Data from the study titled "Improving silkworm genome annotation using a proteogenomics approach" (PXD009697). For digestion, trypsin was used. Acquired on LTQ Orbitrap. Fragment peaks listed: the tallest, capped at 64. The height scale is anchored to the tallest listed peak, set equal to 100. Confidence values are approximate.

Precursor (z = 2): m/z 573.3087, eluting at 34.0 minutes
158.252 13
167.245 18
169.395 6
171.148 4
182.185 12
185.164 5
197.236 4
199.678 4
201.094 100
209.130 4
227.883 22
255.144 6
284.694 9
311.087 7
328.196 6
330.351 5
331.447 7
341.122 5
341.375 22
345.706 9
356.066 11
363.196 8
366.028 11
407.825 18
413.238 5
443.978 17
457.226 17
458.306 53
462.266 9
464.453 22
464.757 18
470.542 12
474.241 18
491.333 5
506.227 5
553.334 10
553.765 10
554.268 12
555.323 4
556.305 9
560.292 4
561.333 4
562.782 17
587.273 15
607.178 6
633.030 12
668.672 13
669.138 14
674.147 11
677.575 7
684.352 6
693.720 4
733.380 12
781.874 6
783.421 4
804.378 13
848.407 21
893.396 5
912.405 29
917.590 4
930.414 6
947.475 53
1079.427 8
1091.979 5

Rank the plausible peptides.
VVVDGN(deam)VVTSR (prob. 0.95)

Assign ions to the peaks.
y3: 363.20
y4: 462.27
y5: 561.33
y7: 733.38
y8: 848.41
y9: 947.48
y9++: 474.24
b4: 413.24
b7: 684.35
b8: 783.42
a2: 171.15

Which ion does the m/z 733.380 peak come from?
Peak m/z 733.380 -> y7: the last 7 residues (GNVVTSR), charge 1+.

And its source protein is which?
DJ-1/PfpI domain-containing protein (100422789, A0A8R2GA95), residues 176 to 186.